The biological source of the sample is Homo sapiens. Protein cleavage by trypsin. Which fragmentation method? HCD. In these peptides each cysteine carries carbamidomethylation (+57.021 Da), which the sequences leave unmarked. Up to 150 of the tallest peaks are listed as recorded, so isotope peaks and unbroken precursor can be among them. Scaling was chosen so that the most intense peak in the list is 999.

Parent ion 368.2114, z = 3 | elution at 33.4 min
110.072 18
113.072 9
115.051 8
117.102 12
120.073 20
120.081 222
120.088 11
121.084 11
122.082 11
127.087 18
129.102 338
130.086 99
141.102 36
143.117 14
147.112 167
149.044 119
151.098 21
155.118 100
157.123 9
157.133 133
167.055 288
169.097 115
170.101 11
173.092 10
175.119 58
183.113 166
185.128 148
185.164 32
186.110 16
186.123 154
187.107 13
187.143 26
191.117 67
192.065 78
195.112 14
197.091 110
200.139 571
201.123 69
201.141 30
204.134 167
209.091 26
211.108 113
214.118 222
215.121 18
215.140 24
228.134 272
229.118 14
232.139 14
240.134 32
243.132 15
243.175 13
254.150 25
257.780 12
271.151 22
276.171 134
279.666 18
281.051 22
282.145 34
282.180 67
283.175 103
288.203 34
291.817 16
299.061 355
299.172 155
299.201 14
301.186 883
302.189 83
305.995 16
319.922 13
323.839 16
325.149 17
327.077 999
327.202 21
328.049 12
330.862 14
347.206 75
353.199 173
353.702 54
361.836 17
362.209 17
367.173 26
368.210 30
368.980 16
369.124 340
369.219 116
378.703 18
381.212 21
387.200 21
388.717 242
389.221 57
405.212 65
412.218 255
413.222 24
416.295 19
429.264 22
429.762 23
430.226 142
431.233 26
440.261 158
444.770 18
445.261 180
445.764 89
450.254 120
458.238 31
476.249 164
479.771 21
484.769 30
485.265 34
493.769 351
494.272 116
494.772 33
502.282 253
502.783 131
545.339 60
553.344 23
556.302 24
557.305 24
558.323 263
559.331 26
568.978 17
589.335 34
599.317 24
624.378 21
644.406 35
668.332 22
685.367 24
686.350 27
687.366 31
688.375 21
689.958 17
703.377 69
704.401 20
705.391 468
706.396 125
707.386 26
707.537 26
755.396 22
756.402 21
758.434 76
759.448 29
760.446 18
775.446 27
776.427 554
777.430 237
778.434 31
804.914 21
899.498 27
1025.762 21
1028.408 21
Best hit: VNLAFKQ[Deamidated]PGK
Probability correct: 99%
Modified residues: deamidation on Q7
Calculated mass: 1101.6182 Da
Mass error: -5.3 ppm
Share of listed intensity explained: 63%
Protein match: Vacuolar protein sorting-associated protein 26A (VPS26A, O75436)
Residues: 52-61
Protein's organism: Homo sapiens
Precursor neutral mass: 1101.612 Da
Fragment ions: y3 (301.19), int(NL-28) (200.14), y7 (776.43), y6 (705.39), y9-17(2+) (493.77), y1-18 (129.10), int(NL) (228.13), y5 (558.32), y4-18 (412.22), y9(2+) (502.28), y7(2+) (388.72), y7+i (777.43), imm F (120.08), b2 (214.12), y8(2+) (445.26), y6(2+) (353.20), y2 (204.13), y1 (147.11), int(AFKQ[Deamidated]) (476.25), int(NLA) (299.17), a2 (186.12), int(LA) (185.13), y4 (430.23), int(FK) (276.17), int(LA-28) (157.13), y9(2+)+i (502.78), y6+i (706.40), b8(2+) (450.25), y9-17(2+)+i (494.27), b2-17 (197.09), y3-18 (283.18), y1-17 (130.09), y8(2+)+i (445.76), y3+i (302.19), int(AFK) (347.21), int(FKQ[Deamidated]) (405.21), y7(2+)+i (389.22), y6(2+)+i (353.70), y9-17(2+)+2i (494.77), y7+2i (778.43), int(NL-28)+i (201.14), precursor(3+) (368.21), b8 (899.50), y5+i (559.33), y4+i (431.23), y4-18+i (413.22), y5-17(2+) (271.15), b3 (327.20), y3(2+) (151.10), b4-17 (381.21), b2+i (215.12), y5(2+) (279.67), precursor-18(3+) (362.21), y2-17 (187.11), imm F+i (121.08)